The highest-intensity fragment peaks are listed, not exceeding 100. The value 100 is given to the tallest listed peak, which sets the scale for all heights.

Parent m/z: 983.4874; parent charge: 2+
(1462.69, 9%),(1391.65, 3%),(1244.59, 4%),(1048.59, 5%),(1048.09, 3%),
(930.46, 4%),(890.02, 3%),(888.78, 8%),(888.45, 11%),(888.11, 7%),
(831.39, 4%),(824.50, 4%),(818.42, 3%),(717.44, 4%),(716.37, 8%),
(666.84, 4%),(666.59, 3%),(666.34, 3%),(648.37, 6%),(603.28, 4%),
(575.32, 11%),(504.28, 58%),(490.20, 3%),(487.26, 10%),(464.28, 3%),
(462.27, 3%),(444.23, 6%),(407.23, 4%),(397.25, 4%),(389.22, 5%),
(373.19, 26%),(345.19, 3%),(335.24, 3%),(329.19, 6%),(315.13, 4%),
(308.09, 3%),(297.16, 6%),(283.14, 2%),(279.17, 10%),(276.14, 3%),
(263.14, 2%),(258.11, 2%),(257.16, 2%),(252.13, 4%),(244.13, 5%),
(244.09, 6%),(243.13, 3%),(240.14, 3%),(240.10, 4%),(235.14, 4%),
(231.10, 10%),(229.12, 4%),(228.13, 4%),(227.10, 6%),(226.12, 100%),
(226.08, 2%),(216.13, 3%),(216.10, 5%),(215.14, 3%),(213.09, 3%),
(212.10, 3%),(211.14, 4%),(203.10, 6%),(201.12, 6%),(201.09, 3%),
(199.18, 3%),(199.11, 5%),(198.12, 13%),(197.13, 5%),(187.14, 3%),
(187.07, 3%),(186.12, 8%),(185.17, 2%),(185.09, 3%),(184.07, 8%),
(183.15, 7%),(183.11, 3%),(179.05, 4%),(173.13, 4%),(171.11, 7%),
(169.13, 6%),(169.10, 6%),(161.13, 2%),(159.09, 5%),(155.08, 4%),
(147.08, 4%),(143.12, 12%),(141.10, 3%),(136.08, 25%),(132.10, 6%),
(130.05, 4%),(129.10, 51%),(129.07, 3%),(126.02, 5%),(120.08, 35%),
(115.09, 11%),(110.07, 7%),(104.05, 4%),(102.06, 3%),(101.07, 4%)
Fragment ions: b2-H2O+ (226.12), y4+ (504.28), imm F (120.08), int PQF (373.19), y5+ (575.32), y2+ (279.17), y4-NH3+ (487.26), b13+ (1462.69), b6+ (716.37), int APQ (297.16), b2-NH3+ (227.10), y1+ (132.10), int FAPQ (444.23), y3-H2O+ (389.22), b2+ (244.13), int NEA (315.13), b8+ (930.46), imm M (104.05), imm Q (101.07), y3+ (407.23), b7+ (831.39), b5+ (603.28), b11+ (1244.59), imm E (102.06), a2+ (216.13), b4+ (490.20), b12+ (1391.65)
Plausible peptides:
- KDMDLIDVNEAFAPQFL: almost certain, 99%
Formula: C89H136N20O28S
Calculated mass: 1964.9554 Da
Intensity explained: 46%
Cleavages seen: 12 of 16
Observed mass: 1964.960 Da

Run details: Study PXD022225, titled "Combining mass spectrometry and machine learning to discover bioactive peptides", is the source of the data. The sample was obtained from Mus musculus. Data were acquired on peptides that had not been treated with a protease. The experiment used HCD for fragmentation.